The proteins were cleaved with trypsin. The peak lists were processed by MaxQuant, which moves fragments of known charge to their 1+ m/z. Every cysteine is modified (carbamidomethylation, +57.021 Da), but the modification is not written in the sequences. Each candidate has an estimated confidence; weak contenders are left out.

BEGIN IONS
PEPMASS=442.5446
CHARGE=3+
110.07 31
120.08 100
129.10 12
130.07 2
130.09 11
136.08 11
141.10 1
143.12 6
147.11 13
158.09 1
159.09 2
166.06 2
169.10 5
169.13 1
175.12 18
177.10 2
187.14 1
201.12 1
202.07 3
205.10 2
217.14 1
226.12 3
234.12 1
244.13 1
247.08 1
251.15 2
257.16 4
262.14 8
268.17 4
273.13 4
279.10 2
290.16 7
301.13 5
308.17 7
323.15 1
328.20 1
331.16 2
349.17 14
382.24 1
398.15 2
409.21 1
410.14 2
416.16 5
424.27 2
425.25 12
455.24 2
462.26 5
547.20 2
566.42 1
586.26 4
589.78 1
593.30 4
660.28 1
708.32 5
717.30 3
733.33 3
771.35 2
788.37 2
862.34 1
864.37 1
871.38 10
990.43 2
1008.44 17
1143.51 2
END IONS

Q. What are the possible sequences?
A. {"FGIHYDMLSDK": "99%"}

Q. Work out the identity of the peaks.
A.
110.07	imm H
120.08	imm F
129.10	y(1)-H2O
130.09	y(1)-NH3
136.08	imm Y
147.11	y(1)
177.10	a(2)
201.12	int LS
205.10	b(2)
244.13	y(2)-H2O
247.08	int DM
251.15	int IH
262.14	y(2)
273.13	int HY-CO
279.10	int YD
301.13	int HY
308.17	int GIH
331.16	y(3)-H2O
349.17	y(3)
410.14	int YDM
416.16	int HYD
455.24	b(4)
462.26	y(4)
547.20	int HYDM
589.78	y(10)^2
593.30	y(5)
708.32	y(6)
733.33	b(6)
864.37	b(7)
871.38	y(7)
990.43	y(8)-H2O
1008.44	y(8)

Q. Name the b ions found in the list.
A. b2, b4, b6 and b7.

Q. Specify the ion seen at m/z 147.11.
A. What appears at m/z 147.11 is y(1), namely the last residue (K), charge 1+.

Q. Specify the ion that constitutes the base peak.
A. The annotation at m/z 120.08 is imm F, which stands for the immonium ion of phenylalanine.

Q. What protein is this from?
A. type I protein arginine methyltransferase (LOC118273365, A0A9R0DAH3, Spodoptera frugiperda), residues 217 to 227 (other genes whose proteins hold it: 2).